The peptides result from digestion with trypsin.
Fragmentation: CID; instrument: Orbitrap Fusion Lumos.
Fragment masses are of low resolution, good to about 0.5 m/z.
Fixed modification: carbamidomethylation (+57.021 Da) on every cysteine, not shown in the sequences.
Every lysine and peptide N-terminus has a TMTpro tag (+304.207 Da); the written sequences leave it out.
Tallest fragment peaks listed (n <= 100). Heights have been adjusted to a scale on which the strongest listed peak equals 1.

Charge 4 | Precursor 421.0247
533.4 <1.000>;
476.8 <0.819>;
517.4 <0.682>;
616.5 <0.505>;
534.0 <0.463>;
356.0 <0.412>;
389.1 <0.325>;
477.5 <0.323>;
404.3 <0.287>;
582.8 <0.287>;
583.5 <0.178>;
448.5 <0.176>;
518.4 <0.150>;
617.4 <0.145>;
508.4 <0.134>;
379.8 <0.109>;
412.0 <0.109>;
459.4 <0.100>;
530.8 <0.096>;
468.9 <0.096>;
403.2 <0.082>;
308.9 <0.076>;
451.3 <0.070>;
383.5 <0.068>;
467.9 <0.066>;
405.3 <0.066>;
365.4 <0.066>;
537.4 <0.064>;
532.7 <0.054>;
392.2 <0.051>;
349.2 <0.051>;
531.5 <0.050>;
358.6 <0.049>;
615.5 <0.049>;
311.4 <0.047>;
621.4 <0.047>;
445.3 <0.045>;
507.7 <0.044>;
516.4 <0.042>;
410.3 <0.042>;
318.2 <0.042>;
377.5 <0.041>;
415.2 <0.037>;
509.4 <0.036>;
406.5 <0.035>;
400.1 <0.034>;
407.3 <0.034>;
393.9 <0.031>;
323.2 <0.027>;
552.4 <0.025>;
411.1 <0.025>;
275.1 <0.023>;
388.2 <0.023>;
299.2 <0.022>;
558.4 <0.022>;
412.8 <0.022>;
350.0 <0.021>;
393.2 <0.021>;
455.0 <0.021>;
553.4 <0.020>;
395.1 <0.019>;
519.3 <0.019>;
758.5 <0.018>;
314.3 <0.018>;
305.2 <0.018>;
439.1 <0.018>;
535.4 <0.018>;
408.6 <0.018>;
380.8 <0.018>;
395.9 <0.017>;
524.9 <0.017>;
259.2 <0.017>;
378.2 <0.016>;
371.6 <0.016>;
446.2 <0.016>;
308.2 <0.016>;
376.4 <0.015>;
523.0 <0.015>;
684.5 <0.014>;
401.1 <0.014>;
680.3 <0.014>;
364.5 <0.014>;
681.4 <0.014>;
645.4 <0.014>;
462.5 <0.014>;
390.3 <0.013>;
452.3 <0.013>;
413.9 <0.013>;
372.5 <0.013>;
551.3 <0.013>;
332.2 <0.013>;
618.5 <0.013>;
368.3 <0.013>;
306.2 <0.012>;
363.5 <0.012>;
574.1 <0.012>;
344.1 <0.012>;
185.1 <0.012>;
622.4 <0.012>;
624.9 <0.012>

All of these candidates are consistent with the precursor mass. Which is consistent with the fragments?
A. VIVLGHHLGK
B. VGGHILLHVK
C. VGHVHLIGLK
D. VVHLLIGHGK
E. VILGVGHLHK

A, which is VIVLGHHLGK. Matching the b and y ions to the spectrum gives 22 for A, 12 for B, 9 for C, 12 for D and 10 for E.

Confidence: near certain
Fragment assignments: 356.0 y7+++, 379.8 y4++, 389.1 y8+++, 404.3 b1, 405.3 b1 13C, 448.5 y5++, 451.3 y1, 452.3 y1 13C, 476.8 y6++, 508.4 y2, 509.4 y2 13C, 517.4 b2, 518.4 b2 13C, 530.8 b7++, 533.4 y7++, 582.8 y8++, 616.5 b3, 617.4 b3 13C, 621.4 y3, 622.4 y3 13C